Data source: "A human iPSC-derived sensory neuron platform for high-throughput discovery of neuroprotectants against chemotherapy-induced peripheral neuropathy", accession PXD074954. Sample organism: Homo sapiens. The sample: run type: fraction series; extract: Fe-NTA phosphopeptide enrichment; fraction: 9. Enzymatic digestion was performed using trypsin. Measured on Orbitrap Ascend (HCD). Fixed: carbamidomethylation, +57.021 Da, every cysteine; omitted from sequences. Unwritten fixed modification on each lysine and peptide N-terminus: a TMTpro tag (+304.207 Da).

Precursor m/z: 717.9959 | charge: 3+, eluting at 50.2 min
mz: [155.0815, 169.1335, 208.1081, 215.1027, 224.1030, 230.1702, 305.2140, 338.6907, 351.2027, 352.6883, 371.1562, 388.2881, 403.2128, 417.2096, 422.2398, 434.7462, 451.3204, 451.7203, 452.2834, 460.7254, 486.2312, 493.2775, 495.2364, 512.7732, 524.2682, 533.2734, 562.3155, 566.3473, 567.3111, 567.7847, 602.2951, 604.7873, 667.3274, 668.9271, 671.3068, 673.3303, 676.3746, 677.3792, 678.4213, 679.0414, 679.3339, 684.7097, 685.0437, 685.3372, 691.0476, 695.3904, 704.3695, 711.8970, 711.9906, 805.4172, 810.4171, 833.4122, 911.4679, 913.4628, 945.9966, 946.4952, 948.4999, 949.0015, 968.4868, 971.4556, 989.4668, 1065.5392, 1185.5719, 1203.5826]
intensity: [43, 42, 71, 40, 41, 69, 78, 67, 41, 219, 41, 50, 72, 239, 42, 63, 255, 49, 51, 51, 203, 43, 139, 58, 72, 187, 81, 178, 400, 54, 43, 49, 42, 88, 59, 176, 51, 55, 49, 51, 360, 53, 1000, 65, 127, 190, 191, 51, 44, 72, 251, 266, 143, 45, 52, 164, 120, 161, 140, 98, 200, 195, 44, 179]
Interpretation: FDHESS(+79.97)PGTDEDK, very likely / FDHES(+79.97)SPGTDEDK, long shot
Chemical formula: C76[13C]14H137N18[15N]4O36P
Precursor mass error: +0.2 ppm
Intensity explained: 50%
Bond coverage: 12 of 12
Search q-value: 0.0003
Precursor neutral mass: 2150.966 Da
Residues the ladder does not order: none
What each peak is (top candidate): 155.0815 int. PG, 305.2140 cleaved tag, 352.6883 b3^2+, 371.1562 int. PGTD, 417.2096 b4^2+, 451.3204 y1, 451.7203 b5-18^2+, 452.2834 b1, 460.7254 b5^2+, 495.2364 b6-98^2+, 524.2682 y7-18^2+, 533.2734 y7^2+, 566.3473 y2, 567.3111 b2, 567.7847 y8-98^2+, 676.3746 a3, 677.3792 y3-18, 685.3372 p-98^3+, 695.3904 y3, 704.3695 b3, 711.9906 p-18^3+, 805.4172 a4, 810.4171 y4, 833.4122 b4, 911.4679 y5, 968.4868 y6, 989.4668 b6-98, 1065.5392 y7